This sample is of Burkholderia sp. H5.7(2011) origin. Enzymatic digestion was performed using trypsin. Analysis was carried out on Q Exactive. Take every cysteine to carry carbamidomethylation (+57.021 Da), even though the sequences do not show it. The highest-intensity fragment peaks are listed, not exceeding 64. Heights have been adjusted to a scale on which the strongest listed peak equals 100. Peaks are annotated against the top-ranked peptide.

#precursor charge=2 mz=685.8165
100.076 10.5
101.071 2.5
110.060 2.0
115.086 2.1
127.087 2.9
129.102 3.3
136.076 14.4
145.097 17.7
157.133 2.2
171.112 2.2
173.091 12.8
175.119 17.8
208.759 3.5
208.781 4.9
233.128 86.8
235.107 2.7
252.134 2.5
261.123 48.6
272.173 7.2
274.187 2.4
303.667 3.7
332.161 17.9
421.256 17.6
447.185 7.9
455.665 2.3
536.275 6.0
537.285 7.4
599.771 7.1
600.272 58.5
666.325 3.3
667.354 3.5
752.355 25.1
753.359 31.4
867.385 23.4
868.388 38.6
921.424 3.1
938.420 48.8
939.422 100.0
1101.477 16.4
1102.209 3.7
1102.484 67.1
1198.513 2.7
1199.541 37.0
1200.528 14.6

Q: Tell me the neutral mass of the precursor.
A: It is 1369.618 Da, since (m/z − 1.00728) × 2 gives that value.

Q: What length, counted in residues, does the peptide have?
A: The peptide has 12 residues.

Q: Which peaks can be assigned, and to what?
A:
y1 +R	175.119
y2 +V	274.187
y3 +F	421.256
y6 +SDE	752.355
y7 +D	867.385
y8 +A	938.420
y9 +Y	1101.477
y10 2+ +P	599.771
b2 +AT	173.091
b3-H2O	252.134
a2	145.097
internal PYA	332.161
internal PYAD	447.185
immonium Y	136.076

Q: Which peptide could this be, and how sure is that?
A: ATPYADSDEFVR, confident, 98%

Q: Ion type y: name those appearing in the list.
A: y1, y2, y3, y6, y7, y8, y9 and y10.

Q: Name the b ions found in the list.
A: b2.

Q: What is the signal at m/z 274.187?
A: The ion y2 gives the peak at m/z 274.187; it corresponds to the last 2 residues (VR), charge 1+.